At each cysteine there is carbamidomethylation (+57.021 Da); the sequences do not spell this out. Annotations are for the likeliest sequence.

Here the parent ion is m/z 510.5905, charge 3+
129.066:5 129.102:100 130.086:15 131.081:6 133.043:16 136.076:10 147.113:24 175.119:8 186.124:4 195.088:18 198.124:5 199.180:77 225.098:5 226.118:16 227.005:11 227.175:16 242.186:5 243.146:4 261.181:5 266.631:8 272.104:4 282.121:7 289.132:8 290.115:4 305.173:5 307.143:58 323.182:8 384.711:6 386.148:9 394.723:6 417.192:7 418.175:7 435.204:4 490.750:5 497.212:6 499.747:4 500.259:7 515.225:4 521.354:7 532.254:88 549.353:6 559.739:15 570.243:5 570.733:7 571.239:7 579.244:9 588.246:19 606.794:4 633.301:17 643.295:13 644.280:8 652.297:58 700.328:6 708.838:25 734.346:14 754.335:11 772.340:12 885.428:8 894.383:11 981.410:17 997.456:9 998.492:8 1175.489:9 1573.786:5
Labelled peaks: 129.10: y1-H2O, 532.25: y4, 199.18: a2, 652.30: y11++, 307.14: y2, 708.84: y12++, 147.11: y1, 588.25: y10++, 195.09: internal-GH, 981.41: y8, 633.30: y5, 226.12: internal-PQ, 227.18: b2, 133.04: imm C(cam), 130.09: y1-NH3, 559.74: y9++, 734.35: y6, 643.30: y11-H2O++, 894.38: y7, 386.15: internal-PQC, 579.24: y10-H2O++, 1175.49: y10, 266.63: y4++, 323.18: internal-KGH, 289.13: y2-H2O, 521.35: a5, 417.19: y3-H2O, 418.18: y3-NH3, 282.12: internal-GHS, 549.35: b5, 700.33: y12-NH3++, 225.10: internal-HS, 242.19: internal-LK, 490.75: b9-H2O++, 198.12: internal-PQ-CO, 435.20: y3, 290.12: y2-NH3, 186.12: internal-KG, 515.23: y4-NH3
Rank 1: LLKGHSCTTPQCK
How sure: 99%
PTMs: only the fixed ones
Theoretical neutral mass: 1528.7490 Da
Share of listed intensity explained: 82%
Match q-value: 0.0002
Protein's organism: Homo sapiens
Precursor neutral mass: 1528.750 Da
Order not fixed by the main ion series: none

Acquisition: Origin (species): Homo sapiens. Protease: trypsin. Instrument used: Orbitrap Exploris 480. Fragmentation used: HCD.